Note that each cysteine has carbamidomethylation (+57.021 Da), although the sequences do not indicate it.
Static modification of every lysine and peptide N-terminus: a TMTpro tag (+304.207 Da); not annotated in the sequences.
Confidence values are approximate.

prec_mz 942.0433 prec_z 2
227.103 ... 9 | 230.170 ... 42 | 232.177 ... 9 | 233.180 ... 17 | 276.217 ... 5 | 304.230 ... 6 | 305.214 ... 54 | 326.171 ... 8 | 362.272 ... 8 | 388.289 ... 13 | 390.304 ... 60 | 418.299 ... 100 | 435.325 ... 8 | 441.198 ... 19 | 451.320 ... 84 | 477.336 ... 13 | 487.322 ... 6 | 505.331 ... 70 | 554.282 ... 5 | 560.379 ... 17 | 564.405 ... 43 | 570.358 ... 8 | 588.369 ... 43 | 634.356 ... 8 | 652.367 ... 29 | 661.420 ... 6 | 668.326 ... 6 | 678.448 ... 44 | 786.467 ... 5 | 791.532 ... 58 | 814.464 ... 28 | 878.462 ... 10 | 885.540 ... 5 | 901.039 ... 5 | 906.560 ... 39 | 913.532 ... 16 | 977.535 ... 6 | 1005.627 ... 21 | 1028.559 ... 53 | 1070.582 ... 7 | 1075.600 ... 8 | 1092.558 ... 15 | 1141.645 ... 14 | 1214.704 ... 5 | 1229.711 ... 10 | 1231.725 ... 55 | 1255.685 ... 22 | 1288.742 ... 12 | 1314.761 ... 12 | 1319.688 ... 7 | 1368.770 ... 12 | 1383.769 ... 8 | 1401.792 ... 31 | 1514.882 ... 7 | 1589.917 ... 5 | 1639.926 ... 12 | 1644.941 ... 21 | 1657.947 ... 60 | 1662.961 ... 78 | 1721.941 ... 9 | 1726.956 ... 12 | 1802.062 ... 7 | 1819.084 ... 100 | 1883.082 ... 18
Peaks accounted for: 451.320 y1 +K, 564.405 y2 +L, 678.448 y3 +N, 791.532 y4 +L, 906.560 y5 +D, 1005.627 y6 +V, 1231.725 y8 +PE, 418.299 b1 +I, 505.331 b2 +S, 652.367 b3 +M(+15.99), 878.462 b5 +PE, 977.535 b6 +V, 1092.558 b7 +D, 1319.688 b9 +LN, 661.420 y3-17, 1214.704 y8-17, 1314.761 y9-64, 1401.792 y10-64, 487.322 b2-18, 588.369 b3-64, 634.356 b3-18, 814.464 b5-64, 913.532 b6-64, 1028.559 b7-64, 1141.645 b8-64, 1255.685 b9-64, 1368.770 b10-64, 390.304 a1, 477.336 a2, 1883.082 precursor, 227.103 internal-PE, 326.171 internal-PEV, 441.198 internal-PEVD, 554.282 internal-PEVDL, 668.326 internal-PEVDLN, 305.214 intact tag
First choice: ISM(+15.99)PEVDLNLK
How sure: confident, 99%
Chemical formula: C71[13C]14H145N15[15N]4O25S
Share of listed intensity explained: 67%
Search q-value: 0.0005
Source protein: Neuroblast differentiation-associated protein AHNAK (AHNAK, Q09666)
Species: Homo sapiens
Order not shown by the fragments: P4-E5

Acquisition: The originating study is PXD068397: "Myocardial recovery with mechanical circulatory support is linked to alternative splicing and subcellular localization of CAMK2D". The sample was prepared from Homo sapiens. Proteolysis: trypsin. Run on Q Exactive HF-X. The peak lists were processed by MaxQuant, which moves fragments of known charge to their 1+ m/z.